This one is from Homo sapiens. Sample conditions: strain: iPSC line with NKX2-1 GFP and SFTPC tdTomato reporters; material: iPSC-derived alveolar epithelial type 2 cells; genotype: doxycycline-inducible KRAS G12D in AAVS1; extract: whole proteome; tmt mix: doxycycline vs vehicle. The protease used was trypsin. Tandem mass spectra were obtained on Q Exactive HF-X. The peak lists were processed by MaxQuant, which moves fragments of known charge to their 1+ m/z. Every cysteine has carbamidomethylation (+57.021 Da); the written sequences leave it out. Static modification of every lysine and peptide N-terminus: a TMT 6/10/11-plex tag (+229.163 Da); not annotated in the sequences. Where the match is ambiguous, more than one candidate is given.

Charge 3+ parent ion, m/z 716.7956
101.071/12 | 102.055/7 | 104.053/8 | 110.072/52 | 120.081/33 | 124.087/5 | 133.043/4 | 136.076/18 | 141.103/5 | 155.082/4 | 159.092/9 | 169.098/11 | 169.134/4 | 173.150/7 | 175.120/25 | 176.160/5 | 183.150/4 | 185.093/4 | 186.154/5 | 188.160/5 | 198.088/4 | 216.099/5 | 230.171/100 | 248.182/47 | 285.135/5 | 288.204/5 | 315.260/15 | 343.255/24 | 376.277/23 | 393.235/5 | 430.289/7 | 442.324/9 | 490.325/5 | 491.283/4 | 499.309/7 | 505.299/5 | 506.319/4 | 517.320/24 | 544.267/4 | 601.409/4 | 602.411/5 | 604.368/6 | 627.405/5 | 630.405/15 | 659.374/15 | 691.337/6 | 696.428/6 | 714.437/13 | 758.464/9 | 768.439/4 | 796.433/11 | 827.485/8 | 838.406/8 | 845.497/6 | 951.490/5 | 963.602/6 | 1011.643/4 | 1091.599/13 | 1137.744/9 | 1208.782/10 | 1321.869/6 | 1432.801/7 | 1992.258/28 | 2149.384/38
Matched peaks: 101.071: immonium Q; 136.076: immonium Y; 230.171: intact tag; 315.260: a1+; 343.255: b1+; 376.277: y1+; 442.324: b2+; 627.405: b4+; 696.428: b5-H2O+; 714.437: b5+; 1011.643: b8+; 1137.744: y5+; 1208.782: y6+; 1321.869: y7+
Proposed peptides:
#1 LVGQSIIAYLQKK (prob. 99%)
PTMs: only the fixed ones
Protein match: Coatomer subunit alpha (COPA, P53621)
Protein's organism: Homo sapiens
Measured neutral mass: 2147.365 Da
Order not shown by the fragments: G3-Q4, Y9-K12